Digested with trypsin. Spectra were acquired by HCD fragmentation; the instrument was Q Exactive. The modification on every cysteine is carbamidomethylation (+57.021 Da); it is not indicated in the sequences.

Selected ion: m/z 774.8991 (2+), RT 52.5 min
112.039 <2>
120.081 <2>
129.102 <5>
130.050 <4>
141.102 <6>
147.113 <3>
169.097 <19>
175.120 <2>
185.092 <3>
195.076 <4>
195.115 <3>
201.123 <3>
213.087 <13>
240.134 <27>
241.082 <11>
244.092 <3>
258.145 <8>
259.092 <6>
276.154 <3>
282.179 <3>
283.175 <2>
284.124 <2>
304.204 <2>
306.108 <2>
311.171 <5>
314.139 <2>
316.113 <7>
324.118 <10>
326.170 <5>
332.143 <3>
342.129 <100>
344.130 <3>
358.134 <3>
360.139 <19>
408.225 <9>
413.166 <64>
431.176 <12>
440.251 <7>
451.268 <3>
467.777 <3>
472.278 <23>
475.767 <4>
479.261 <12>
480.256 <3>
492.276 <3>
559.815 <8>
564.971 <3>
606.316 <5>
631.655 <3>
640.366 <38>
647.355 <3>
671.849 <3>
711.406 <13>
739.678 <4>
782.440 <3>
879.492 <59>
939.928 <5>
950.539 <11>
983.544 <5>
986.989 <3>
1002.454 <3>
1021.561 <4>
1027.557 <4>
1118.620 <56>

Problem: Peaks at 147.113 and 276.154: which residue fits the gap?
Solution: The distance between the peaks is 129.041, which fits the residue mass of glutamate (E), 129.043.

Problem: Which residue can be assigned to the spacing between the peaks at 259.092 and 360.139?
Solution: It works out to 101.047, which fits threonine (T) (residue mass 101.048).

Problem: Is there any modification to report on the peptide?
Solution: Yes, namely acetylation on the N-terminus.

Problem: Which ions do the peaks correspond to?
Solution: 147.113 = y1 +K, 276.154 = y2 +E, 472.278 = y4 +PV, 640.366 = y6 +PA, 711.406 = y7 +A, 782.440 = y8 +A, 879.492 = y9 +P, 440.251 = y9++, 950.539 = y10 +A, 475.767 = y10++, 1021.561 = y11 +A, 1118.620 = y12 +P, 559.815 = y12++, 130.050 = b1 +[Acetyl]-S, 259.092 = b2 +E, 360.139 = b3 +T, 431.176 = b4 +A, 129.102 = y1-H2O, 258.145 = y2-H2O, 241.082 = b2-H2O, 342.129 = b3-H2O, 413.166 = b4-H2O, 332.143 = a3, 141.102 = int(AP-CO), 169.097 = int(AP), 240.134 = int(APA), 311.171 = int(APAA), 326.170 = int(PVE), 408.225 = int(PAAPA), 479.261 = int(PAAPAA)

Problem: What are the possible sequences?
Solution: [Acetyl]-SETAPAAPAAPAPVEK
P(correct): 99%